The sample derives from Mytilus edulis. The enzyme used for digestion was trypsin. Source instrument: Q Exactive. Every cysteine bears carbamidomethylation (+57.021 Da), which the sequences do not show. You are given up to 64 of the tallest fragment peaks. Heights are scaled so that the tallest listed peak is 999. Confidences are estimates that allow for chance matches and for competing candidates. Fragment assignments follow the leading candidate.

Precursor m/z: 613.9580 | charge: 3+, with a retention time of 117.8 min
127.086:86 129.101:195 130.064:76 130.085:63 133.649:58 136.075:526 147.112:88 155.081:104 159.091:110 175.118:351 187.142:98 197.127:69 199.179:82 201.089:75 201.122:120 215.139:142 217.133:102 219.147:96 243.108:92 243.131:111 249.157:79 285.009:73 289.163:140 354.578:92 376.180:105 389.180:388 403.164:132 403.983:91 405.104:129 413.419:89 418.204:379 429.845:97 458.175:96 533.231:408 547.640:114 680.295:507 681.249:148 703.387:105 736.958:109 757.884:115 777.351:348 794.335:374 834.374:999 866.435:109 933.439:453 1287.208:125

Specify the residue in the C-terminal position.
That is arginine (R).

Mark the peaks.
- GP-CO internal, 127.086
- Imm-Y, 136.075
- GP internal, 155.081
- y_1, 175.118
- y_3-NH3(2+), 201.089
- EL-CO internal, 215.139
- EL internal, 243.131
- a_2, 249.157
- y_2, 289.163
- y_6(2+), 389.180
- CEL internal, 403.164
- DCE internal, 405.104
- y_3, 418.204
- y_4, 533.231
- y_5, 680.295
- b_5, 681.249
- y_6, 777.351
- b_6, 794.335
- y_7, 834.374
- y_8, 933.439

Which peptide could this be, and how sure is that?
IYDCELIVGPFDENR
Confidence in the match: confident, 99%

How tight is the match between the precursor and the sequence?
The error is +0.7 ppm, given a calculated m/z of 613.9576.

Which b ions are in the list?
b5 and b6.